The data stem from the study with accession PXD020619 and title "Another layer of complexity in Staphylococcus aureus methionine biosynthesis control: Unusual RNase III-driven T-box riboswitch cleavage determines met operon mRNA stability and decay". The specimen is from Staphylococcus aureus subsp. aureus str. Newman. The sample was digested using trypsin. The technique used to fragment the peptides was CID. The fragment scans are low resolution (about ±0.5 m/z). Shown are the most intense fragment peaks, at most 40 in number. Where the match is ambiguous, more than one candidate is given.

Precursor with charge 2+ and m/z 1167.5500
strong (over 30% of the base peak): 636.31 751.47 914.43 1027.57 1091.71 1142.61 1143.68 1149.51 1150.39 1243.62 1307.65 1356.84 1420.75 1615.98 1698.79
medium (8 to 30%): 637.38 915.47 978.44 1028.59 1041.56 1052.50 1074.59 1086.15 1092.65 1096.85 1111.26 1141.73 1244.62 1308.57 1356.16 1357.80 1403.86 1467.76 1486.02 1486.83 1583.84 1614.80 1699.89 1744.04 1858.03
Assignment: YKNANEEELTDIYDFVQSR
Chance of being right: 99%
PTMs: none; Molecular formula: C102H152N26O37; Calculated monoisotopic mass: 2333.0812 Da; Error: +1.8 ppm; Explained intensity: 81%; Bonds covered: 11 of 18; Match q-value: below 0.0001; Organism: Staphylococcus aureus; Observed mass: 2333.085 Da; Order not fixed by the main ion series: K2-A4, F15-R19
Peaks accounted for:
y5	636.31
y5 13C	637.38
y6	751.47
y7	914.43
y7 13C	915.47
b8	978.44
y8	1027.57
y8 13C	1028.59
b9-NH3	1074.59
y18^2	1086.15
b9	1091.71
b9 13C	1092.65
y9	1142.61
y9 13C	1143.68
y10	1243.62
y10 13C	1244.62
b11	1307.65
b11 13C	1308.57
y11	1356.84
y11 13C	1357.80
b12	1420.75
y12-H2O	1467.76
b13	1583.84
y13	1614.80
y13 13C	1615.98
b14	1698.79
b14 13C	1699.89
y14	1744.04
y15	1858.03